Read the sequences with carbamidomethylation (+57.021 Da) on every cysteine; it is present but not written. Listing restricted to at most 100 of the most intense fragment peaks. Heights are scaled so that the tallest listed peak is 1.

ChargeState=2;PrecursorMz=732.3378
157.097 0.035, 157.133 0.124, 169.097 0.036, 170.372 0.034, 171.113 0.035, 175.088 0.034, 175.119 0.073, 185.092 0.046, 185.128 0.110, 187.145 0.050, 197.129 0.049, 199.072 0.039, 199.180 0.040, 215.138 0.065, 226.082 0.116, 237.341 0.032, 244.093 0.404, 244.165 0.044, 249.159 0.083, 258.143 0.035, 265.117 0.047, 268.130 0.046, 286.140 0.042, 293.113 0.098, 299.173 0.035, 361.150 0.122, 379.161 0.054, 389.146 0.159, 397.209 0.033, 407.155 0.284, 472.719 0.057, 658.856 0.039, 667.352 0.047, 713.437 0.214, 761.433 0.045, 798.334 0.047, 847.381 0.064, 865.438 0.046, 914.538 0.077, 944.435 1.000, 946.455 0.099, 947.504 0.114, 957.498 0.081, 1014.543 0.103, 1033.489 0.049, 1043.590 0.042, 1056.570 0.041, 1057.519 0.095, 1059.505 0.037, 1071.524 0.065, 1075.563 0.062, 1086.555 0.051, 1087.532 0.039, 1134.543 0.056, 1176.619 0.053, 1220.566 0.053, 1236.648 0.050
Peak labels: 157.10 is int(PS-CO) | 185.09 is int(PS) | 226.08 is b2-H2O | 244.09 is b2 | 379.16 is a3 | 389.15 is b3-H2O | 407.16 is b3 | 472.72 is y8++ | 847.38 is y7 | 944.44 is y8 | 1057.52 is y9
Peptide matches:
- ENYIPSESSYFK	0.90
Chemical formula: C67H94N14O23 | Calculated monoisotopic mass: 1462.6616 Da | Intensity explained: 45% | Bonds covered: 4 of 11 | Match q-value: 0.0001 | Protein's organism: Aquifex aeolicus | Neutral mass: 1462.661 Da | Residues the ladder does not order: E1-N2, S6-K12

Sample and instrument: The sample was prepared from Aquifex aeolicus. Conditions of this sample: strain: VF5; material: cells; medium: SME mineral medium with thiosulfate under H2/CO2; time: late exponential phase; extract: total protein extract (5% SDS), S-Trap digestion. The protein sample was treated with trypsin for digestion. Fragmentation was carried out by HCD, with Q Exactive as the instrument.